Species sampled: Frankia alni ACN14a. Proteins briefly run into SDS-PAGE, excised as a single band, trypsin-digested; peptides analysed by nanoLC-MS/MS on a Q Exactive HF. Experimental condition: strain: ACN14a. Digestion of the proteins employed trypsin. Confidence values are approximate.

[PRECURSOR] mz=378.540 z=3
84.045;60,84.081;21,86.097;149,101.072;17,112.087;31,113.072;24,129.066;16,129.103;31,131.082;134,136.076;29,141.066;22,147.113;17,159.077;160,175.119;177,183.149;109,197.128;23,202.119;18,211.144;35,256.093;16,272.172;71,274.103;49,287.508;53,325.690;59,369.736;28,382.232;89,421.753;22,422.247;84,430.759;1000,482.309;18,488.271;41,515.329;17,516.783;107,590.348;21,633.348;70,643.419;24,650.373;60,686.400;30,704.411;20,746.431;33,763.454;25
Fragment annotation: 175.12 [y1], 650.37 [y5], 325.69 [y5^2], 763.45 [y6], 382.23 [y6^2], 430.76 [y7^2], 287.51 [y7^3], 488.27 [y8^2], 516.78 [y9^2], 159.08 [b2], 274.10 [b3], 633.35 [y5-NH3], 746.43 [y6-NH3], 422.25 [y7-NH3^2], 141.07 [b2-H2O], 256.09 [b3-H2O], 131.08 [a2], 183.15 [int PL-CO], 211.14 [int PL], 686.40 [int PLGYVR], 86.10 [Imm-L/I], 112.09 [Imm-R-NH3], 136.08 [Imm-Y]
Best match: TGDPLGYVRR (0.99)
Modifications: none; Chemical formula: C49H80N16O15; Theoretical neutral mass: 1132.5989 Da; Explained intensity: 85%; Bonds covered: 6 of 9; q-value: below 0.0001; Source protein: Putative citrate synthase 2 (FRAAL0109, Q0RUF1); Taxon: Frankia alni; Residues whose order the peaks leave open: G6-R9